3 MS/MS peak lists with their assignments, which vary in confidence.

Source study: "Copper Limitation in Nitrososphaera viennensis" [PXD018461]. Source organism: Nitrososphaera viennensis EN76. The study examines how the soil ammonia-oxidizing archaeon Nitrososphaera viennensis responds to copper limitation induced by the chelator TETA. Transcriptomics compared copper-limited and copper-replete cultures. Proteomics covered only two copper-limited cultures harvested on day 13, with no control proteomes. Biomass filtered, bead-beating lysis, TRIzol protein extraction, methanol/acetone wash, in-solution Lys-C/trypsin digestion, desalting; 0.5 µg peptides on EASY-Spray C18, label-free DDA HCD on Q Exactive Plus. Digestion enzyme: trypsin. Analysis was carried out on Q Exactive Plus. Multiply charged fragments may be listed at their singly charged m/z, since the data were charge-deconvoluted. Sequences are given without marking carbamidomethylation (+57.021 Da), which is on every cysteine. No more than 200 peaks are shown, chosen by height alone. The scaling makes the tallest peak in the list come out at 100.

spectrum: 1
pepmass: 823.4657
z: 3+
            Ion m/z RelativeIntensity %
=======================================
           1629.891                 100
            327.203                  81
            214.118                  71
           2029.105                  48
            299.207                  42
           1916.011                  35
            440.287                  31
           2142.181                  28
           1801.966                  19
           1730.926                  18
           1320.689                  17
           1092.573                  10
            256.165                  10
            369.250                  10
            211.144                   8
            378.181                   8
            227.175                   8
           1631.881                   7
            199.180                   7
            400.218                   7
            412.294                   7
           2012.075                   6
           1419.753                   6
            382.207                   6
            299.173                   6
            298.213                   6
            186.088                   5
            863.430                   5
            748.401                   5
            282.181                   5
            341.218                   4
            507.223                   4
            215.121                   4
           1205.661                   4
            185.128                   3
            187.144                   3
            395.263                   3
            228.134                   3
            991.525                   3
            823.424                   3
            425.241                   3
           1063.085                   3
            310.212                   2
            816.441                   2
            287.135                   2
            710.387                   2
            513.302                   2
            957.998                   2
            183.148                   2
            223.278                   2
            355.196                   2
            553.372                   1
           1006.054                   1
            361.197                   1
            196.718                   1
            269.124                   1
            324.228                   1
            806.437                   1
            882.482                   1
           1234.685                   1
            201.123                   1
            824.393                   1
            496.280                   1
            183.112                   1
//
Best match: AAAIIINATPLVDITKDLKECAK 99%
Molecular formula: C109H190N28O34S
Error: +1.3 ppm
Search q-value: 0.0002
From protein: Putative cysteine synthase (cysM1, A0A060HR66)
Location: 38-60
Precursor neutral mass: 2467.375 Da
Fragment ions:
- 378.18: y3
- 507.22: y4
- 748.40: y6
- 863.43: y7
- 991.53: y8
- 1092.57: y9
- 1205.66: y10
- 1320.69: y11
- 1419.75: y12
- 710.39: y12 2+
- 1629.89: y14
- 1730.93: y15
- 1801.97: y16
- 1916.01: y17
- 2029.11: y18
- 2142.18: y19
- 214.12: b3
- 327.20: b4
- 440.29: b5
- 553.37: b6
- 201.12: y2-NH3
- 806.44: y14-H2O 2+
- 2012.08: y18-NH3
- 1006.05: y18-H2O 2+
- 1063.09: y19-NH3 2+
- 299.21: a4
- 412.29: a5
- 183.15: internal-PL-CO
- 185.13: internal-AI
- 186.09: internal-NA
- 199.18: internal-II-CO
- 211.14: internal-PL
- 227.18: internal-II
- 228.13: internal-IN
- 256.17: internal-AAI
- 269.12: internal-NAT-H2O
- 287.14: internal-NAT
- 298.21: internal-AII
- 299.17: internal-INA
- 310.21: internal-PLV
- 341.22: internal-IIN
- 369.25: internal-AAII
- 400.22: internal-INAT
- 425.24: internal-PLVD
- 215.12: b3 M+1

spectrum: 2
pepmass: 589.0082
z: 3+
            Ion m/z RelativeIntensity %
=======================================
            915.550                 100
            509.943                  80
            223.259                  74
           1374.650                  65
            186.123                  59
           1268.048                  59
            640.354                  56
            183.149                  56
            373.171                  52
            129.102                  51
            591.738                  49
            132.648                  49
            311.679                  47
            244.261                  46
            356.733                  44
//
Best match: VSGELPGPIASDVIAVLK 60%
Precursor neutral mass: 1764.003 Da
Fragment ions:
- 915.55: y9
- 373.17: b4
- 129.10: y1-H2O

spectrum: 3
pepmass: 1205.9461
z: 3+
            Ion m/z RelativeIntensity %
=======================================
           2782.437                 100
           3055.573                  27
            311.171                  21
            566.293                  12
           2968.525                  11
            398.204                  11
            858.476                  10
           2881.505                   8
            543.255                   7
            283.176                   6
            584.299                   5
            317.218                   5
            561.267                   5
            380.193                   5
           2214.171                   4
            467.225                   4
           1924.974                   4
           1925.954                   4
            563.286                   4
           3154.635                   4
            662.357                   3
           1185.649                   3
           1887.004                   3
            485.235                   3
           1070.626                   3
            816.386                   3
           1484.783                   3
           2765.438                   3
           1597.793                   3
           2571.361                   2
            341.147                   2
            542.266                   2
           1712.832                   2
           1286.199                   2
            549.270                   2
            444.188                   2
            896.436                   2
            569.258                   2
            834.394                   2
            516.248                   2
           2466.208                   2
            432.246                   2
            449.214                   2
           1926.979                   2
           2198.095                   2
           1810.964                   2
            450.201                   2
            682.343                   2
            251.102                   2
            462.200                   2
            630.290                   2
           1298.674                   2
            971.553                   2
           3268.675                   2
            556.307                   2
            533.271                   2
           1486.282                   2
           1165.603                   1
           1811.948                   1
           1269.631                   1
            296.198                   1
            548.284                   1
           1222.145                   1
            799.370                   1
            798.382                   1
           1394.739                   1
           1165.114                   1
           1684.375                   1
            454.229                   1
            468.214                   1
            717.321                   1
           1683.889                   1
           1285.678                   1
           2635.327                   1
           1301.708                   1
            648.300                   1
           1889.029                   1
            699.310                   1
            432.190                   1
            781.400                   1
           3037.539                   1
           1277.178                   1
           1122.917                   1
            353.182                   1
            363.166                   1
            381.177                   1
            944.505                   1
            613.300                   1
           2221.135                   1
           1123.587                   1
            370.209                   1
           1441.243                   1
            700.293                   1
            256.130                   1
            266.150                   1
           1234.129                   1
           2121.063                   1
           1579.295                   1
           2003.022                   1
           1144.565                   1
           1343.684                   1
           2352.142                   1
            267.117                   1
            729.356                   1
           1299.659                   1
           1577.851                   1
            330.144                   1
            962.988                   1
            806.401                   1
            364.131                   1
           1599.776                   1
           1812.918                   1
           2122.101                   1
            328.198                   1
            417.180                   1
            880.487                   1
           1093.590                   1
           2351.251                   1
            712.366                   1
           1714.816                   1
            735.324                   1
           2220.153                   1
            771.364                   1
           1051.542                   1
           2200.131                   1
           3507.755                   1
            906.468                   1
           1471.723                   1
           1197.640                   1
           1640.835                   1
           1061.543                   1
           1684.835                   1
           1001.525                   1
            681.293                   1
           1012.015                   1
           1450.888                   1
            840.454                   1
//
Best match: SYPNVSSVPDQIDIVDVFRPSDDVLPVVMDAVK 99%
Molecular formula: C161H255N39O53S
Error: -0.4 ppm
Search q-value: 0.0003
From protein: Putative CoA-binding domain protein (NVIE_006260, A0A060HHM6)
Location: 62-94
Precursor neutral mass: 3614.816 Da
Fragment ions:
- 317.22: y3
- 432.25: y4
- 563.29: y5
- 662.36: y6
- 858.48: y8
- 971.55: y9
- 1070.63: y10
- 1185.65: y11
- 1887.00: y17
- 1001.53: y18 2+
- 2214.17: y20
- 1165.11: y21 2+
- 1285.68: y23 2+
- 2782.44: y25
- 2881.51: y26
- 1441.24: y26 2+
- 2968.53: y27
- 3055.57: y28
- 3154.64: y29
- 3268.68: y30
- 251.10: b2
- 462.20: b4
- 561.27: b5
- 648.30: b6
- 735.32: b7
- 834.39: b8
- 1277.18: y23-NH3 2+
- 3037.54: y28-H2O
- 330.14: b3-H2O
- 444.19: b4-H2O
- 543.26: b5-H2O
- 630.29: b6-H2O
- 717.32: b7-H2O
- 816.39: b8-H2O
- 533.27: a5
- 806.40: a8
- 296.20: internal-PVV
- 311.17: internal-PNV
- 341.15: internal-PDQ
- 398.20: internal-PNVS
- 417.18: internal-VMDA
- 454.23: internal-PDQI
- 485.24: internal-PNVSS
- 542.27: internal-PVVMD
- 569.26: internal-PDQID
- 613.30: internal-PVVMDA
- 682.34: internal-PDQIDI